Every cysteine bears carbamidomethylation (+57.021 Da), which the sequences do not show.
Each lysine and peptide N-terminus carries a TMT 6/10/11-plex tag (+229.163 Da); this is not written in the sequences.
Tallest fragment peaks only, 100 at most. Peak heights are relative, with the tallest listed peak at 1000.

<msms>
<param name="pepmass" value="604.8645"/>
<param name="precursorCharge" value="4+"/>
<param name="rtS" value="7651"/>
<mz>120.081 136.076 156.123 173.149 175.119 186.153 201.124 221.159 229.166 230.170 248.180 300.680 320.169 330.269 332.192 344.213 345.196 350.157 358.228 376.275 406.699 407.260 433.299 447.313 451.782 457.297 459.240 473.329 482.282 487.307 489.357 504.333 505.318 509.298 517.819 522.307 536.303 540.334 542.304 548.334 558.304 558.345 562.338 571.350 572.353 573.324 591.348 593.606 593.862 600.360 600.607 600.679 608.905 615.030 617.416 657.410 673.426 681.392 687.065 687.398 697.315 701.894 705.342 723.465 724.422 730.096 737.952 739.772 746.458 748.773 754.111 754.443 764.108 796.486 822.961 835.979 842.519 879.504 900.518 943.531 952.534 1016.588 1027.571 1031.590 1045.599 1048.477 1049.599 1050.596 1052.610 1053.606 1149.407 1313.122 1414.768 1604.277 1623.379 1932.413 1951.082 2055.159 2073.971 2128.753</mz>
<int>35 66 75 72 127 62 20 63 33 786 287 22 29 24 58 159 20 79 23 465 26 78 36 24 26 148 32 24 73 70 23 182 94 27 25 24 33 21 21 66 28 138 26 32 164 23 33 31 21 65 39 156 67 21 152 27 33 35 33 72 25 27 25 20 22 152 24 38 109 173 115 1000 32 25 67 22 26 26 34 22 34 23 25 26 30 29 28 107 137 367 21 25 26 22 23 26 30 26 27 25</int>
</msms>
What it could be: {"NITVREEEKLELQK": "99%"}
Monoisotopic mass: 2415.4306 Da | Error: -0.7 ppm | Bonds covered: 12 of 13 | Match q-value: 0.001 | Organism: Homo sapiens | Precursor neutral mass: 2415.429 Da | Order taken from the database: K9-L10
Matched peaks: y1 +K (376.275) | y2 +Q (504.333) | y3 +L (617.416) | y4 +E (746.458) | y6++ +KL (608.905) | y7++ +E (673.426) | y8++ +E (737.952) | b1 +N (344.213) | b2 +I (457.297) | b3 +T (558.345) | b4 +V (657.410) | b5++ +R (407.260) | b7++ +EE (536.303) | b11++ (900.518) | b11+++ (600.679) | y2-NH3 (487.307) | y5-NH3 (842.519) | b3-H2O (540.334) | b5-NH3 (796.486) | parent-H2O++++ (600.360) | parent-NH3++++ (600.607) | tag ion (230.170)

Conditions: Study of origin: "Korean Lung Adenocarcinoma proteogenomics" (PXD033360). The sample derives from Homo sapiens. Sample details: material: lung tissue; clinical group: never-smoker lung adenocarcinoma without EGFR or ALK alteration; extract: tryptic peptides, high-pH reversed-phase fraction, global proteome; fraction: 17. Enzymatic digestion was performed using trypsin. How were the spectra acquired? On Q Exactive, using HCD.